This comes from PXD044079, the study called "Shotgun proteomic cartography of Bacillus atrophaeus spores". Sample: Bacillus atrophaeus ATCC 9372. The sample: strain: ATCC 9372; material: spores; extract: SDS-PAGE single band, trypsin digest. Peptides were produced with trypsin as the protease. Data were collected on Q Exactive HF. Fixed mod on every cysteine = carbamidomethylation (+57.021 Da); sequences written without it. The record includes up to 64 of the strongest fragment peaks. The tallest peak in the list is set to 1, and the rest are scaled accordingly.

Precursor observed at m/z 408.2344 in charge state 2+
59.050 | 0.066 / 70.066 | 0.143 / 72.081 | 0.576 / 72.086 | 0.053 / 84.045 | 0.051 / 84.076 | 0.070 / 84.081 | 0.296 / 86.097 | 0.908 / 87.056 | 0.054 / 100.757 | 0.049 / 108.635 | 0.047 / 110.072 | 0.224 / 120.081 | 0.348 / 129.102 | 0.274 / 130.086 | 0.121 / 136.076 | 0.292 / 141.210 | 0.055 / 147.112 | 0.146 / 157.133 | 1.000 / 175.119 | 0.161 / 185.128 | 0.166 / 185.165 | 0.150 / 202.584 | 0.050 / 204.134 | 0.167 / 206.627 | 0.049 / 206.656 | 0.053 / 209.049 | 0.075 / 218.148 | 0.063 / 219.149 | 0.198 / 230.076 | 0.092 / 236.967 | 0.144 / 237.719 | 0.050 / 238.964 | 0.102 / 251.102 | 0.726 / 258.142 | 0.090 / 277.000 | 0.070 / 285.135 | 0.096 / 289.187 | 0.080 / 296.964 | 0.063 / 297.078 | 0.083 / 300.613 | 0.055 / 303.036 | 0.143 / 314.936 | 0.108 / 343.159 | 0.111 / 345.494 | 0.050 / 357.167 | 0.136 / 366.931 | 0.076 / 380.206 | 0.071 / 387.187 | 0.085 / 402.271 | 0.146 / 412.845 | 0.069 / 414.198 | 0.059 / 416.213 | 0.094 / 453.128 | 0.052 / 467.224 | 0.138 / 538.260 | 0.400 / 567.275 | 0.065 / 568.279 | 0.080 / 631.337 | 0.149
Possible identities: {"AINDIAAK": 0.99}
Modified residues: none; Molecular formula: C35H62N10O12; Cleavages seen: 5 of 7; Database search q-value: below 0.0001; Precursor neutral mass: 814.454 Da
Labelled peaks: {"immonium K-NH3": 84.081, "immonium L/I": 86.097, "immonium N": 87.056, "y1-H2O": 129.102, "y1-NH3": 130.086, "y1": 147.112, "a2": 157.133, "b2": 185.128, "y2": 218.148, "y3": 289.187, "int. IND": 343.159, "y4": 402.271, "b4": 414.198, "y6": 631.337}